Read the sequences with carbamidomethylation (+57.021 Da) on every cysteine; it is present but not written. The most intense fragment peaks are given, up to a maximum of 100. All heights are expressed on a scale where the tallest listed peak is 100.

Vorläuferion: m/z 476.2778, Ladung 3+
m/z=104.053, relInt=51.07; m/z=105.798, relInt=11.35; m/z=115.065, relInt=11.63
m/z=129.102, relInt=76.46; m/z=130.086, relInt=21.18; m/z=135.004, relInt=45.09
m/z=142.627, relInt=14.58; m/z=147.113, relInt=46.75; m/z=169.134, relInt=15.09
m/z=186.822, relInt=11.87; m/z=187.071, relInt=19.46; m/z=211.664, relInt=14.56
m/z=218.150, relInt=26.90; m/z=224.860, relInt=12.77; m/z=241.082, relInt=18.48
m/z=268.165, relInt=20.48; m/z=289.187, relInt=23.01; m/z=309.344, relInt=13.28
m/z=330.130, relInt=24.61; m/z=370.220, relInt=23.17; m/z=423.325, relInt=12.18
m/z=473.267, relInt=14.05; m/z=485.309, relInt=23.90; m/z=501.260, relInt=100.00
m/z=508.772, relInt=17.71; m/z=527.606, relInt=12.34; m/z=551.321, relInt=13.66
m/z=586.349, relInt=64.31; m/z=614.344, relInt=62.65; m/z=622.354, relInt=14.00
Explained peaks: 147.113 is y1 +K, 218.150 is y2 +A, 289.187 is y3 +A, 485.309 is y5 +PV, 370.220 is b3 +RNV, 501.260 is b4 +M, 614.344 is b5 +I, 129.102 is y1-H2O, 130.086 is y1-NH3, 473.267 is a4, 586.349 is a5, 268.165 is PVA internal, 104.053 is imm M
Candidate: RNVMILTNPVAAK
Confidence in the match: almost certain
Formula: C62H111N19O17S | Calculated monoisotopic mass: 1425.8126 Da | Bond coverage: 7 of 12

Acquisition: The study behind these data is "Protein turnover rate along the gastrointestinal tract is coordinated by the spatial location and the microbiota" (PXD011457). The sample was prepared from Mus musculus. Proteolytic enzyme: trypsin. Fragmentation type: HCD.